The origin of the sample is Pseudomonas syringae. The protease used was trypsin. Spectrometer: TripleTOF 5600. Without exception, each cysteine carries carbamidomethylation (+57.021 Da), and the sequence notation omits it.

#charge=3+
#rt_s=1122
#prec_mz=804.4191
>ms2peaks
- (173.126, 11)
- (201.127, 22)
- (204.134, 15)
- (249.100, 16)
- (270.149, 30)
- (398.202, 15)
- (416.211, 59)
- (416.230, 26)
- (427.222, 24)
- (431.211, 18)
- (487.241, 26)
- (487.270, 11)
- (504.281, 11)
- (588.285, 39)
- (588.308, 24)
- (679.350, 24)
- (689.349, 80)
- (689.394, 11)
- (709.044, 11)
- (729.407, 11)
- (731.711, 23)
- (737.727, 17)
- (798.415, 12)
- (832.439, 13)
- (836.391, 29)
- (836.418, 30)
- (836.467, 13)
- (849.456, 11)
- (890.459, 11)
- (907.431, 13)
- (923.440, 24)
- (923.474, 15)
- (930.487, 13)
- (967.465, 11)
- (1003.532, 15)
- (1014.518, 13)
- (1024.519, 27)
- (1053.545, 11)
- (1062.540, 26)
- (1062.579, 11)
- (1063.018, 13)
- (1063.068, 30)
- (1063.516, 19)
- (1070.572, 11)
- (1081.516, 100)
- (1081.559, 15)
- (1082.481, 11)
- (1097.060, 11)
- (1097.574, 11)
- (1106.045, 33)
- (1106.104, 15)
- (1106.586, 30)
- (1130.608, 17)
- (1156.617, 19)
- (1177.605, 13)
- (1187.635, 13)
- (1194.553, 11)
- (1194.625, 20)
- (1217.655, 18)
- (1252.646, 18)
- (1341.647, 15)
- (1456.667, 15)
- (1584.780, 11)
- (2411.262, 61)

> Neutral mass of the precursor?
2410.235 Da [(m/z − 1.00728) × 3].

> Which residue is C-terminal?
K, that is, lysine.

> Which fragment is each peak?
204.13 y2 | 416.21 y4 | 588.31 y6 | 689.35 y7 | 836.42 y8 | 923.44 y9 | 1081.52 y11 | 1341.65 y13 | 1456.67 y14 | 1584.78 y15 | 849.46 y16 2+ | 1062.54 y20 2+ | 1106.05 y21 2+ | 201.13 b2 | 1070.57 b10 | 1217.66 b11 | 398.20 y4-H2O | 1063.52 y11-H2O | 1097.06 y21-H2O 2+ | 270.15 b3-H2O | 1053.55 b10-NH3 | 173.13 a2 | 798.42 parent-H2O 3+ | 504.28 int LKDF

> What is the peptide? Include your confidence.
VTSPTLDLKDFIGTSFTTAPDGK
Confidence: 0.99

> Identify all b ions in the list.
b2, b10 and b11.

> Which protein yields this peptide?
Carbohydrate ABC transporter substrate-binding protein, CUT1 family (SAMN05444505_107198, A0AB37ZNX2), residues 161 to 183; it is shared, with other genes numbering 7.

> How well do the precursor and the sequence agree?
The theoretical value, m/z 804.4162, yields a relative error of +3.6 ppm.